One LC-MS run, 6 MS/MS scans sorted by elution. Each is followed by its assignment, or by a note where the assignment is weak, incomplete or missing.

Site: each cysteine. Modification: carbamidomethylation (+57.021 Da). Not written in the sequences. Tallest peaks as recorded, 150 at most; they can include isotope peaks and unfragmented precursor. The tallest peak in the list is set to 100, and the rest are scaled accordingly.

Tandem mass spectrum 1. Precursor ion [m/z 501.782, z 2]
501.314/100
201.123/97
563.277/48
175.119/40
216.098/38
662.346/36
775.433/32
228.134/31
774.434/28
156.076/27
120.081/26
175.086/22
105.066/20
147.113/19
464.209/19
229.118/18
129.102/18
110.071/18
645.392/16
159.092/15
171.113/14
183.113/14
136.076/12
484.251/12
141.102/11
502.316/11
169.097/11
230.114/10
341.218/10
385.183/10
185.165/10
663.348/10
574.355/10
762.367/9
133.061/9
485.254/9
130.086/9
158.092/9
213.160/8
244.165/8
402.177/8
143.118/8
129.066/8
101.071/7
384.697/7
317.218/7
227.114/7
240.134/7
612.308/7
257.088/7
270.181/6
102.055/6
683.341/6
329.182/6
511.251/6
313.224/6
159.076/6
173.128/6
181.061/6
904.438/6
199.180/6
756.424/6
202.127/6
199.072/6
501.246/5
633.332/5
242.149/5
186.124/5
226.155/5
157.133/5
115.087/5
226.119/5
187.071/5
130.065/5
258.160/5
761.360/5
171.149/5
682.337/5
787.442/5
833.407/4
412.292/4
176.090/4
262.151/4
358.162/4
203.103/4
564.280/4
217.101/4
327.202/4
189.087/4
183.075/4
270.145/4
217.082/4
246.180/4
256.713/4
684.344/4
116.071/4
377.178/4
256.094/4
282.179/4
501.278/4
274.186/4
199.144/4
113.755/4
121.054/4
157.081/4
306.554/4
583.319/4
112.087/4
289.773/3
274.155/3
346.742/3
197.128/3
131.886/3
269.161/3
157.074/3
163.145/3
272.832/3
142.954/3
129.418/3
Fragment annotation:
- 175.12: y1 +R
- 377.18: y3 +SD
- 464.21: y4 +S
- 563.28: y5 +V
- 662.35: y6 +V
- 775.43: y7 +L
- 129.07: b2 +AG
- 228.13: b3 +V
- 341.22: b4 +L
- 158.09: y1-NH3
- 101.07: a2
- 313.22: a4
- 270.18: int. GVL
- 112.09: imm(R-NH3)
- 564.28: y5 iso1
- 663.35: y6 iso1
Putative peptide: AGVLVVSSDR
ID confidence: 0.95
Alternatives: none
Mods: none
Explained intensity: 22%
Cleavages seen: 7 of 9
Neutral mass: 1001.549 Da

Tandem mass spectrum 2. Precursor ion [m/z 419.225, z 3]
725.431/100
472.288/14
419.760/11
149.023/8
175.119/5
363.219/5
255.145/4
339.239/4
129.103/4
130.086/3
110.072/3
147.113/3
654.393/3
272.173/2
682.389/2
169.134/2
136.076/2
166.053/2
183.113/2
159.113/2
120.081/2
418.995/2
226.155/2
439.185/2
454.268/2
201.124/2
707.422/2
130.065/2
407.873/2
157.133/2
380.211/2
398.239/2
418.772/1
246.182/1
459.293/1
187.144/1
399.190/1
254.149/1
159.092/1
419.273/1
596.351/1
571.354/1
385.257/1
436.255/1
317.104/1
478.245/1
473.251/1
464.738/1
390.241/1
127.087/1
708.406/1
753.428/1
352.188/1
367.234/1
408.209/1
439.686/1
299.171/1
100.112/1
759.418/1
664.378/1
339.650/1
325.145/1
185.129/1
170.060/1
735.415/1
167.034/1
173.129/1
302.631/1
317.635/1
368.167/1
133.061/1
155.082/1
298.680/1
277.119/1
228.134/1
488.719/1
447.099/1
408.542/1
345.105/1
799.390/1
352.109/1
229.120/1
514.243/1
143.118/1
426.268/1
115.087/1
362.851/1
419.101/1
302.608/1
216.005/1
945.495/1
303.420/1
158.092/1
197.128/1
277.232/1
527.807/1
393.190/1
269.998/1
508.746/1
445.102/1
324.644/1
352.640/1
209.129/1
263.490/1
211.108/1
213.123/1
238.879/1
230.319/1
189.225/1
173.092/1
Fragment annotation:
- 147.11: y1 +K
- 246.18: y2 +V
- 173.13: y3 2+ +V
- 459.29: y4 +N
- 596.35: y5 +H
- 298.68: y5 2+
- 759.42: y6 +Y
- 380.21: y6 2+
- 945.50: y7 +W
- 473.25: y7 2+
- 399.19: b6 2+
- 129.10: y1-H2O
- 130.09: y1-NH3
- 464.74: y7-NH3 2+
- 110.07: imm(H)
- 136.08: imm(Y)
- 159.09: imm(W)
Putative peptide: NPVWYHNVVK
ID confidence: 0.90
Alternatives: none
Mods: none
Explained intensity: 10%
Cleavages seen: 7 of 9
Neutral mass: 1254.653 Da

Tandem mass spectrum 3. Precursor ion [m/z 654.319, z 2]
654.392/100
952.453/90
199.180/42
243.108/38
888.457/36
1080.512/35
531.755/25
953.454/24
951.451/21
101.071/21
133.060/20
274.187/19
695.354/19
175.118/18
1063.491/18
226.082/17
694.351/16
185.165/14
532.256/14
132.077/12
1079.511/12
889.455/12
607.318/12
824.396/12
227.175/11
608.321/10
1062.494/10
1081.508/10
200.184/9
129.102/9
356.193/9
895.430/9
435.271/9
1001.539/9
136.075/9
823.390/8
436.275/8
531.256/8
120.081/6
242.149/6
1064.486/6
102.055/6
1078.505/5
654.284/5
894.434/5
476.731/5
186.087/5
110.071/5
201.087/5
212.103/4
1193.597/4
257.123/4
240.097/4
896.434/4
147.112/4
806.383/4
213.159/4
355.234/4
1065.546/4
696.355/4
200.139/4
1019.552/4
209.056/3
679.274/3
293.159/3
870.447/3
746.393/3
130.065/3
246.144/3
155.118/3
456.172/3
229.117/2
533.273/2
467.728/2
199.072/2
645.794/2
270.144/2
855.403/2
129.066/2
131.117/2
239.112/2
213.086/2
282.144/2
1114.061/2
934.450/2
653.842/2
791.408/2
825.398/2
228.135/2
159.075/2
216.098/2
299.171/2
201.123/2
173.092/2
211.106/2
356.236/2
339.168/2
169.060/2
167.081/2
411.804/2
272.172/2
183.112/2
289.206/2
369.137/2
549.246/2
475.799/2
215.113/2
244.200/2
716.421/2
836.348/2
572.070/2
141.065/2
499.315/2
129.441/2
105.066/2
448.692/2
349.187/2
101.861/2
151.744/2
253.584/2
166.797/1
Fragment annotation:
- 175.12: y1 +R
- 274.19: y2 +V
- 607.32: y5 +FAD
- 855.40: y7 +TM[Oxidation]
- 952.45: y8 +P
- 476.73: y8 2+
- 1065.55: y9 +L
- 533.27: y9 2+
- 1193.60: y10 +Q
- 243.11: b2 +NQ
- 356.19: b3 +L
- 791.41: y7-CH4SO
- 888.46: y8-CH4SO
- 934.45: y8-H2O
- 467.73: y8-H2O 2+
- 1001.54: y9-CH4SO
- 226.08: b2-NH3
- 339.17: b3-NH3
- 215.11: a2
- 679.27: int. PTM[Oxidation]FAD
- 101.07: imm(Q)
- 120.08: imm(F)
- 889.46: y8-CH4SO iso1
- 953.45: y8 iso1
Putative peptide: NQLPTM[Oxidation]FADVR
ID confidence: 0.65
Alternatives: none
Neutral mass: 1306.623 Da
Likely also present: IIQGAESGDFLR, 2+, precursor 653.35. Ions: b2 227.18, b3 355.23, y3 435.27, y6 694.35, y7 823.39, y8 894.43, y9 951.45, y10 1079.51

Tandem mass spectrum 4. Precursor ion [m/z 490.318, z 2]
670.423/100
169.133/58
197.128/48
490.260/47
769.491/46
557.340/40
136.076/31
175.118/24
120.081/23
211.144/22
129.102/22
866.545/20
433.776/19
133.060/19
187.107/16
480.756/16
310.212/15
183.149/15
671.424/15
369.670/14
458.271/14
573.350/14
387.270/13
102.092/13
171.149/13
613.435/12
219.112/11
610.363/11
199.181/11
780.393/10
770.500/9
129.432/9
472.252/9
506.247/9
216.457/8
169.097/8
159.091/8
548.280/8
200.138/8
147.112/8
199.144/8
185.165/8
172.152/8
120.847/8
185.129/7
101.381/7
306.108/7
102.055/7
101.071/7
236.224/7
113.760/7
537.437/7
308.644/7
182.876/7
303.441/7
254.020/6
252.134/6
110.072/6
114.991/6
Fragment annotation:
- 458.27: y4
- 557.34: y5 +V
- 670.42: y6 +I
- 769.49: y7 +V
- 866.55: y8 +P
- 433.78: y8 2+
- 211.14: b2 +IP
- 310.21: b3 +V
- 183.15: a2
- 671.42: y6 iso1
- 770.50: y7 iso1
Putative peptide: IPVIVVRPS
ID confidence: 0.90
Alternatives: none
Mods: none
Explained intensity: 34%
Cleavages seen: 5 of 8
Neutral mass: 978.621 Da

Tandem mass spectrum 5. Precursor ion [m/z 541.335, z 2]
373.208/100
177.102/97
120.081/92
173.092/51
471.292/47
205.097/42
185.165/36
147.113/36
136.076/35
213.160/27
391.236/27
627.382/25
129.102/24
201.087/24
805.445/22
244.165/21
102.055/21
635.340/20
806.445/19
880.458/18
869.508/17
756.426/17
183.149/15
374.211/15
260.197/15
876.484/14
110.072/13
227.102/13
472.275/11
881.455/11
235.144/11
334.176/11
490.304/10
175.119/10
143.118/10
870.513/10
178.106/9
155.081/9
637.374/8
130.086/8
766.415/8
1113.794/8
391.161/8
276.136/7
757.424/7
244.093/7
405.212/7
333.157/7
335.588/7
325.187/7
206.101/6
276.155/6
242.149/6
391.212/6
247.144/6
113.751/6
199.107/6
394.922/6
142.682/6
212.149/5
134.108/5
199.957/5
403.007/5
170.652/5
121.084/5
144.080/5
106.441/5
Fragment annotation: nothing assigned
Putative peptide: no peptide assigned
Neutral mass: 1080.655 Da
Seems to contain ions of: GFAGLYVPEK, 2+, precursor 540.79. Ions: y1 147.11, b2 205.10, b3 276.14, y2 276.16, b4 333.16, y3 373.21, y4 472.28, y5 635.34, y7 805.45, y8 876.48

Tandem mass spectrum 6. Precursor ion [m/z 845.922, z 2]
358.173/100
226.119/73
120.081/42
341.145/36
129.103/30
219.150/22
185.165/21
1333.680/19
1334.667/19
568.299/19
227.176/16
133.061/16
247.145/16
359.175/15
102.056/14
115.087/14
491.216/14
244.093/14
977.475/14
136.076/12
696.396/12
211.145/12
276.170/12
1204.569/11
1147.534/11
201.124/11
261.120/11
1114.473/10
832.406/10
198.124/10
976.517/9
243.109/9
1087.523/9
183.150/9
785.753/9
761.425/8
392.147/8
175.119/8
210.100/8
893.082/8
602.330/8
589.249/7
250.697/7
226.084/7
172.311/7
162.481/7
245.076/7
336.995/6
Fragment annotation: nothing assigned
Putative peptide: no reliable match
Neutral mass: 1689.829 Da

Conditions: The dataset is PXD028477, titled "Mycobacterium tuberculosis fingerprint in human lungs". The study's record names Homo sapiens and Mycobacterium tuberculosis H37Rv. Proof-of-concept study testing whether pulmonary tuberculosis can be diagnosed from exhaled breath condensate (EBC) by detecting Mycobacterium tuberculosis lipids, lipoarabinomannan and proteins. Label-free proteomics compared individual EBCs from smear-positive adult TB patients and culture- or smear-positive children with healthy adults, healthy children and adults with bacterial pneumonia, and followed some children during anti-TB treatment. Conditions of this sample: material: exhaled breath condensate; extract: total protein, trypsin digest. The protease here was trypsin. Analysis was carried out on Q Exactive HF-X.